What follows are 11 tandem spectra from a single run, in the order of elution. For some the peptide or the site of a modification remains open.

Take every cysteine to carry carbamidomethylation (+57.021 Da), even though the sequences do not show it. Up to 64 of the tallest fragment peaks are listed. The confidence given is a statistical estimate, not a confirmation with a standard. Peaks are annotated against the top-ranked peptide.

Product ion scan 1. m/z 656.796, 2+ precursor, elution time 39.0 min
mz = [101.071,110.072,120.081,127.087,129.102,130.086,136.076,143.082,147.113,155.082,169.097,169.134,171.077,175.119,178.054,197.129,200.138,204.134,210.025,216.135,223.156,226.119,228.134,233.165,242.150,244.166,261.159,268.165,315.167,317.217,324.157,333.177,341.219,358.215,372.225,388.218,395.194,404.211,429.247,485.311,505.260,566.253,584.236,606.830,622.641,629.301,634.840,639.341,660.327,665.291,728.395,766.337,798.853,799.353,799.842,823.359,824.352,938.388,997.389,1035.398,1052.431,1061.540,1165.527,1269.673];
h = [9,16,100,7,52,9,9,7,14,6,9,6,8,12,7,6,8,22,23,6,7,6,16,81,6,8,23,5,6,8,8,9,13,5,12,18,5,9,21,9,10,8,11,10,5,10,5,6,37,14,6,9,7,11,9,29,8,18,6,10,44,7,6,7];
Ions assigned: y1 +K (147.11), y2 +G (204.13), y3 +E (333.18), y4 +A (404.21), y5 +T (505.26), y6 +C (665.29), y7 +T (766.34), y8 +G (823.36), y9 +N(deam) (938.39), y10 +N (1052.43), b2 +FL (261.16), y1-H2O (129.10), y1-NH3 (130.09), y3-H2O (315.17), y10-NH3 (1035.40), a2 (233.17), int(LN-CO) (200.14), int(LN) (228.13), imm F (120.08)
First choice: FLNN(deam)GTCTAEGK - very strong, 99%

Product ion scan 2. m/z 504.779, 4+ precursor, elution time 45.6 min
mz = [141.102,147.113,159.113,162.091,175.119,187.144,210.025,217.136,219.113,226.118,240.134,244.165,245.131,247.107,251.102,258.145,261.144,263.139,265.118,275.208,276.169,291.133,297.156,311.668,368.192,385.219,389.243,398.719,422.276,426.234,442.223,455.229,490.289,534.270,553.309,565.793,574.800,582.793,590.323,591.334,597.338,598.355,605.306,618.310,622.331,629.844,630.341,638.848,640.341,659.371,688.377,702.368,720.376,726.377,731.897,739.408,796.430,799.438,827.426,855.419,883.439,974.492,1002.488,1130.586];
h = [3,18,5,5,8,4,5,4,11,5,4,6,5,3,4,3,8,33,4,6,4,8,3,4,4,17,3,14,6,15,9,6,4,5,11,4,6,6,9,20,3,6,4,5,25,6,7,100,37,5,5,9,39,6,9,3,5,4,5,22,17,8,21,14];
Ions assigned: y1 +K (147.11), y2 +K (275.21), y3 +F (422.28), y9^2+ (590.32), y10^2+ +P (638.85), y10^3+ (426.23), y11^2+ +V (688.38), y12^2+ +S (731.90), b4 (385.22), b6 +PA (553.31), b7 +S (640.34), b8 +V (739.41), y10-H2O^2+ (629.84), y10-NH3^2+ (630.34), b2-NH3 (240.13), b4-NH3 (368.19), b7-H2O (622.33), b7-H2O^2+ (311.67), b13-H2O^2+ (659.37), int(AGP) (226.12), int(ASV) (258.15), int(FK) (276.17), int(AGPA) (297.16), int(PLRTE) (597.34), int(PLRTEE) (726.38)
First choice: KQAGPASVPLRTEEEFKK picked at isotope +1 - strong, 90%

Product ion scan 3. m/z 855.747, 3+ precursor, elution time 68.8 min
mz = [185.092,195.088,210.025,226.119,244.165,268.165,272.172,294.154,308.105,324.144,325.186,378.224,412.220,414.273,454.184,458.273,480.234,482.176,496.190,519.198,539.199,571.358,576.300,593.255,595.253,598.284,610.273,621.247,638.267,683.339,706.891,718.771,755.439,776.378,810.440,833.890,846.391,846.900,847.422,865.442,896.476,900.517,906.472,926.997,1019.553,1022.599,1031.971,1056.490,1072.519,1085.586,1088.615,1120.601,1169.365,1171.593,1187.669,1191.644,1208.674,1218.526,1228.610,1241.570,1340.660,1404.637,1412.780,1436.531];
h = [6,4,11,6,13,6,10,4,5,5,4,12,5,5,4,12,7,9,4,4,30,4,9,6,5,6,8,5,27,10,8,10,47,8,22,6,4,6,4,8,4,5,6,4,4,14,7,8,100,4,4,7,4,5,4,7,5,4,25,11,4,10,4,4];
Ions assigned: y11 (1072.52), y12 +V (1171.59), y13 +G (1228.61), y14^2+ +H (683.34), y15^2+ +W (776.38), y16^2+ +D (833.89), int(HGV) (294.15), int(WHGV) (480.23)
First choice: (ac)-QPQFISRDWHGVPGQVDAAMAGR - strong, 90%

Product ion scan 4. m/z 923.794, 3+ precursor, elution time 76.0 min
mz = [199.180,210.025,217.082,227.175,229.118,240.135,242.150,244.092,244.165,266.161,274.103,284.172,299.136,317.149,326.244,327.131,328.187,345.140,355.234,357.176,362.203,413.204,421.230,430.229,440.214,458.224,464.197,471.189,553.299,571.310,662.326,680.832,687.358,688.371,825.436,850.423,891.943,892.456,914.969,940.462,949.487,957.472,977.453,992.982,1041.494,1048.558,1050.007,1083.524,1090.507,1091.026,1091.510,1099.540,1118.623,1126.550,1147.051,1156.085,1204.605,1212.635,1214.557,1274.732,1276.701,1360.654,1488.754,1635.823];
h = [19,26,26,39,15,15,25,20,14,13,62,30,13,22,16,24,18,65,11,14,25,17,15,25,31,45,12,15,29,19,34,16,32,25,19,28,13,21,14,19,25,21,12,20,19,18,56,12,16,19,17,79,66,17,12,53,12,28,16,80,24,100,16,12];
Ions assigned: y2 +HK (284.17), y3 +H (421.23), y6 +EKF (825.44), y7 +D (940.46), y8 +W (1126.55), y10 +PH (1360.65), y10^2+ (680.83), y11 +K (1488.75), y12 +F (1635.82), y13^2+ +F (891.94), y14^2+ +M (957.47), y15^2+ +A (992.98), y16^2+ +N (1050.01), y17^2+ +V (1099.54), y18^2+ +L (1156.09), y19^2+ +L (1212.64), b2 +TD (217.08), b3 +G (274.10), b4 +A (345.14), b5 +L (458.22), b6 +L (571.31), b16^2+ (914.97), y2-H2O (266.16), y16-NH3^2+ (1041.49), y17-NH3^2+ (1091.03), b4-H2O (327.13), b5-H2O (440.21), b6-H2O (553.30), a5 (430.23), int(LL-CO) (199.18), int(LL) (227.18), int(GAL) (242.15), int(DGA) (244.09), int(LLV) (326.24), int(GALL) (355.23), int(DGAL) (357.18), int(NAMF) (464.20)
First choice: TDGALLVNAMFFKPHWDEKFHHK picked at isotope +1 - strong, 90%

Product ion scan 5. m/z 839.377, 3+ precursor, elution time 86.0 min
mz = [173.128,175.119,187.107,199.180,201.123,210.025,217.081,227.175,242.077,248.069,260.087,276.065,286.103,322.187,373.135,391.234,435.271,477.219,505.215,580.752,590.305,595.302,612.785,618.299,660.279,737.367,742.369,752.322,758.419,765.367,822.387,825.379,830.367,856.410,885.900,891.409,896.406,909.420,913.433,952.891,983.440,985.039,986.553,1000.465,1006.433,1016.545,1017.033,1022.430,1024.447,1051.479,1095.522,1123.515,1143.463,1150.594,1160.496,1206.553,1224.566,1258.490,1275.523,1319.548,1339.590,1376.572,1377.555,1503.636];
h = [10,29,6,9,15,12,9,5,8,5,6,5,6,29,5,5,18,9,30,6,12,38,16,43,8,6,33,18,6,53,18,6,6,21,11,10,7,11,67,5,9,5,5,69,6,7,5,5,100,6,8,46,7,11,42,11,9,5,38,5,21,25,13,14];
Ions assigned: y1 +R (175.12), y2 +F (322.19), y3 +L (435.27), y4 +C (595.30), y5 +F (742.37), y6 +N (856.41), y7 +G (913.43), y8 +S (1000.47), y9 +C (1160.50), y9^2+ (580.75), y10 +D (1275.52), y11 +T (1376.57), y7-NH3 (896.41), y8-NH3 (983.44), y9-NH3 (1143.46), y10-NH3 (1258.49), b4-NH3 (505.22), b5-NH3 (618.30), b6-NH3 (765.37), b7-NH3 (822.39), b8-NH3 (909.42), b9-NH3 (1024.45), b10-NH3 (1123.52), b11-NH3 (1224.57), b11-NH3^2+ (612.79), b12-NH3 (1339.59), b17-NH3^2+ (952.89), int(VT-CO) (173.13), int(VT) (201.12), int(TD) (217.08), int(GSN(deam)-H2O) (242.08), int(CS) (248.07), int(GSN(deam)) (260.09), int(DC) (276.07)
First choice: QQQHLFGSN(deam)VTDCSGNFCLFR - weak, 45%; else QQQ(deam)HLFGSNVTDCSGNFCLFR - very weak, 25%; else QQ(deam)QHLFGSNVTDCSGNFCLFR - very weak, 25%

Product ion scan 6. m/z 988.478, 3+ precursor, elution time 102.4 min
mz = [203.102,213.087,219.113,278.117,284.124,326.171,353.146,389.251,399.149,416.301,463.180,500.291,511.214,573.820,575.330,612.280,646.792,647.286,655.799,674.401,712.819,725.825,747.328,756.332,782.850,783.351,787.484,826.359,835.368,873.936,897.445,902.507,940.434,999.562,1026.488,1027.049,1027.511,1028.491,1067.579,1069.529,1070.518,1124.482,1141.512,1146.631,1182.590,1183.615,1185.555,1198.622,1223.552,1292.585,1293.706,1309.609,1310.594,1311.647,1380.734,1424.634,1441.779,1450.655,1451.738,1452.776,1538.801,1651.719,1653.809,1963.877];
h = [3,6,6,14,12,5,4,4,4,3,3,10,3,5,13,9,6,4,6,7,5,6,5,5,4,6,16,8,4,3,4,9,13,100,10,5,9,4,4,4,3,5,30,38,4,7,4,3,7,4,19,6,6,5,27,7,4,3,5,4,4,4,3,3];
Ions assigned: y3 +TLR (389.25), y4 +W (575.33), y5 +V (674.40), y6 +L (787.48), y7 +D (902.51), y8 +P (999.56), y8^2+ (500.29), y9 +F (1146.63), y9^2+ (573.82), y10 +F (1293.71), y11 +S (1380.73), y13 +SA (1538.80), b8 (897.45), b9 +E (1026.49), b10 +D (1141.51), b12 +PA (1309.61), b13 +D (1424.63), b13^2+ (712.82), b14^2+ +S (756.33), b16^2+ +AS (835.37), b18 +FF (1963.88), b10-NH3 (1124.48), b12-NH3 (1292.59), b12-NH3^2+ (646.79), b14-H2O^2+ (747.33), b15-H2O^2+ (782.85), b16-H2O (1651.72), b16-H2O^2+ (826.36), b22-H2O^2+ (1185.56), int(PD) (213.09), int(DPA) (284.12), int(PDL) (326.17), int(DPAD) (399.15), b15-H2O^2+ 13C (783.35)
First choice: NSPDLDRVEDPADSASFFPDLVWTLR picked at isotope +1 - strong, 90%

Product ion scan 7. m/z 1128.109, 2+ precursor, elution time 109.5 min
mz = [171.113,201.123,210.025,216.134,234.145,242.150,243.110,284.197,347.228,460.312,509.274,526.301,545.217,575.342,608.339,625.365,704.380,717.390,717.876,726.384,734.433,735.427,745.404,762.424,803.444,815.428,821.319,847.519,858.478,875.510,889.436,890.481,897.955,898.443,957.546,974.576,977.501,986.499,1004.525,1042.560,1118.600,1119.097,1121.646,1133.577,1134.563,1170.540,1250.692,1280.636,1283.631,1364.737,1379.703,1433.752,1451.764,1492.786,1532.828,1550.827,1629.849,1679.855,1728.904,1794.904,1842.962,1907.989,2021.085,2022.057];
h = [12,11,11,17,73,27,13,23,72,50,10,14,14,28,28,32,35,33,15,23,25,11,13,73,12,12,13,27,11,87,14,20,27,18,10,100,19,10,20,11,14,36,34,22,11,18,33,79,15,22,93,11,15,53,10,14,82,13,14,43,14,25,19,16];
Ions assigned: y2 +SK (234.15), y3 +L (347.23), y4 +I (460.31), y5 +D (575.34), y6 +E (704.38), y7 +V (803.44), y8 +S (890.48), y9 +N (1004.53), y10 +E (1133.58), y11 +F (1280.64), y12 +V (1379.70), y13 +L (1492.79), y14 +H (1629.85), y14^2+ (815.43), y15 +V (1728.90), y16 +N (1842.96), y18^2+ +LQ (1042.56), b2 +GL (171.11), b3 +L (284.20), b5 +QN (526.30), b6 +V (625.37), b7 +H (762.42), b8 +L (875.51), b9 +V (974.58), b10 +F (1121.65), b11 +E (1250.69), b12 +N (1364.74), b13 +S (1451.76), b13^2+ (726.38), b14 +V (1550.83), b16 +ED (1794.90), b16^2+ (897.96), b17 +I (1907.99), b18 +L (2021.09), y2-H2O (216.13), y17-NH3^2+ (977.50), b5-NH3 (509.27), b6-NH3 (608.34), b7-NH3 (745.40), b8-NH3 (858.48), b9-NH3 (957.55), b13-H2O (1433.75), b13-NH3^2+ (717.88), b14-H2O (1532.83), b16-NH3^2+ (889.44), a7 (734.43), a8 (847.52), p-H2O^2+ (1118.60), p-NH3^2+ (1119.10), int(LS) (201.12), int(LQ) (242.15), int(QN) (243.11)
First choice: GLLQNVHLVFENSVEDILSK picked at isotope +1 - strong, 90%

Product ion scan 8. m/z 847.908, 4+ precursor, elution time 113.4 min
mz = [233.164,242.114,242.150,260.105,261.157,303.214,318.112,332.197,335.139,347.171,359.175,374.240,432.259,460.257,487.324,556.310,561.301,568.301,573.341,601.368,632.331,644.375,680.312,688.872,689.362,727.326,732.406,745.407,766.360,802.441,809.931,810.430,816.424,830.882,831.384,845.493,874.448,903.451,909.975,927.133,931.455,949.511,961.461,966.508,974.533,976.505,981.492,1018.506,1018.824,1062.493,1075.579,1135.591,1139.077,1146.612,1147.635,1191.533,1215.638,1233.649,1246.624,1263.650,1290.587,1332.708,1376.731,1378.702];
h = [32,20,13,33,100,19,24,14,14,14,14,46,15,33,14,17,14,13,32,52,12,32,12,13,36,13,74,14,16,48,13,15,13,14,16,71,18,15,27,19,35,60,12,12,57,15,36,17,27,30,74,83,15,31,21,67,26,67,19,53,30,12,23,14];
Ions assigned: y2 +KR (303.21), y3 +E (432.26), y4 +E (561.30), y5 +Q (689.36), y6 +L (802.44), y7 +F (949.51), y8 +W (1135.59), y8^2+ (568.30), y9 +Q (1263.65), y9^2+ (632.33), y10 +L (1376.73), y10^2+ (688.87), y11^2+ +L (745.41), y12^2+ +E (809.93), y13^2+ +E (874.45), y14^2+ +A (909.98), y15^2+ +L (966.51), y18^2+ +DTE (1139.08), y20^2+ +SK (1246.62), y22^3+ +SE (903.45), y23^3+ +A (927.13), y24^3+ +Y (981.49), b3 +DAM (318.11), y12^2+ 13C (810.43)
First choice: DAMQYASESKDTELAEELLQWFLQEEKR picked at isotope +1 - strong, 90%

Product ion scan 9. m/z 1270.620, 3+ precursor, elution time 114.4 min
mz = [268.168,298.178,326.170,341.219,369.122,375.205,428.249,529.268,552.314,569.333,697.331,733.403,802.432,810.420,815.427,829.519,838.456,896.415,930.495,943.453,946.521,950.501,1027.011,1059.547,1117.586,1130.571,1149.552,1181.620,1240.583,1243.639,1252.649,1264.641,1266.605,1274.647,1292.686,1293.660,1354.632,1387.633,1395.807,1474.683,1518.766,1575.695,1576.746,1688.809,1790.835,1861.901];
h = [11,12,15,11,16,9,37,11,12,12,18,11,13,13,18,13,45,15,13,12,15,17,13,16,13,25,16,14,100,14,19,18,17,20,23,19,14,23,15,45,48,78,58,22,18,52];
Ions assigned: y7 (697.33), y8 +L (810.42), y12 (1240.58), y13 +F (1387.63), y14 +S (1474.68), y15 +T (1575.70), y16 +L (1688.81), p-H2O^3+ (1264.64), int(DPI) (326.17), int(TLNV) (428.25)
First choice: (ac)-M(ox)SDPITLNVGGKLYTTSLATLTSFPDSMLGAMFSGK - weak, 60%

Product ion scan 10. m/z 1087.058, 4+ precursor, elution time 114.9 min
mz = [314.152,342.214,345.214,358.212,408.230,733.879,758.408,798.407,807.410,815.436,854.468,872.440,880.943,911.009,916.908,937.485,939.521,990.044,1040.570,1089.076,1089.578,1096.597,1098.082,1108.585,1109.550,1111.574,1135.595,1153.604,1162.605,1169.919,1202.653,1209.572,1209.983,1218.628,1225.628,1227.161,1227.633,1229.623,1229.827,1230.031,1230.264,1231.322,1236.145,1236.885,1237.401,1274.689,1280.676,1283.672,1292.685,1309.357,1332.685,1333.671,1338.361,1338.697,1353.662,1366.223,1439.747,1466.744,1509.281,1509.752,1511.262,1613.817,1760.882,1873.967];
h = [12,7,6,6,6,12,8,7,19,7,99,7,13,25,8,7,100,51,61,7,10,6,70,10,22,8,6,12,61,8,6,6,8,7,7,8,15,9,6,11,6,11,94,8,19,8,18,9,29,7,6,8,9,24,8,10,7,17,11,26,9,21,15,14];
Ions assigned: y16^2+ (854.47), y17^2+ +L (911.01), y18^2+ +G (939.52), y19^2+ +T (990.04), y20^2+ +T (1040.57), y21^2+ +D (1098.08), y22^2+ +E (1162.61), y23^2+ +F (1236.15), y24^2+ +I (1292.69), y25^2+ +F (1366.22), y26^2+ +F (1439.75), y33^3+ (1231.32), y35^3+ +SF (1309.36), y36^3+ +S (1338.36), b10 (1109.55), b12 +PF (1353.66), b13 +L (1466.74), b13^2+ (733.88), b14 +F (1613.82), b14^2+ (807.41), b15 +F (1760.88), b15^2+ (880.94), b16 +I (1873.97), b16^2+ (937.49), y21-H2O^2+ (1089.08), y22-H2O^2+ (1153.60), y23-NH3^2+ (1227.63), y24-H2O^2+ (1283.67), b3-H2O (314.15), b14-H2O^2+ (798.41), b15-NH3^2+ (872.44), int(PFL) (358.21), int(FLF) (408.23), y21-H2O^2+ 13C (1089.58), y36^3+ 13C (1338.70)
First choice: MSLSSFSVNRPFLFFIFEDTTGLPLFVGSVRNPNPSAPR picked at isotope +1 - strong, 90%

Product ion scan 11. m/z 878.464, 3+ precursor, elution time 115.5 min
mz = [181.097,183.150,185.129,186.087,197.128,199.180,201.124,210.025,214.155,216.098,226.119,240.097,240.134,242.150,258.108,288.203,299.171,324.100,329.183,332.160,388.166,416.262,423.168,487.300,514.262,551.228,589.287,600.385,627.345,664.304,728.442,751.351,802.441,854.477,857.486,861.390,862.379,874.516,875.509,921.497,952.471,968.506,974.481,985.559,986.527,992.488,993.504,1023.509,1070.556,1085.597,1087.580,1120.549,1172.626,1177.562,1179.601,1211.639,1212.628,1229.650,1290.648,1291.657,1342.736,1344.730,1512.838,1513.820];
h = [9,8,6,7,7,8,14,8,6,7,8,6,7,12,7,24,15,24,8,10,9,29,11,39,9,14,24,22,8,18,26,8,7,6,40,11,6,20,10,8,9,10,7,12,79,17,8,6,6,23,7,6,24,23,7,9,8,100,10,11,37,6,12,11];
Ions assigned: y2 +LR (288.20), y3 +Q (416.26), y4 +A (487.30), y5 +L (600.39), y6 +Q (728.44), y7 +E (857.49), y8 +E (986.53), y9 +V (1085.60), y10 +S (1172.63), y11 +G (1229.65), y12 +I (1342.74), y14 +GL (1512.84), b2 +YC (324.10), b3 +V (423.17), b4 +Q (551.23), b6 +LS (751.35), b8 +QI (992.49), b9 +Q (1120.55), b10 +G (1177.56), b11 +L (1290.65), y8-H2O (968.51), y11-H2O (1211.64), y11-NH3 (1212.63), b7-H2O (861.39), b7-NH3 (862.38), b8-H2O (974.48), int(LA) (185.13), int(QG) (186.09), int(LS) (201.12), int(QL-CO) (214.16), int(SQ) (216.10), int(EQ-H2O) (240.10), int(QL) (242.15), int(EQ) (258.11), int(IQG) (299.17), int(QLS) (329.18), int(CVQ) (388.17), b11 13C (1291.66)
First choice: YCVQLSQIQGLIGSVEEQLAQLR picked at isotope +1 - strong, 90%

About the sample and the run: Sample from Homo sapiens. Sample conditions: material: lung tissue; clinical group: lung adenocarcinoma tumor; method: nanoLC-MS/MS, Q Exactive Plus, data-dependent, label-free. Peptides were generated by digestion with trypsin. These are HCD spectra.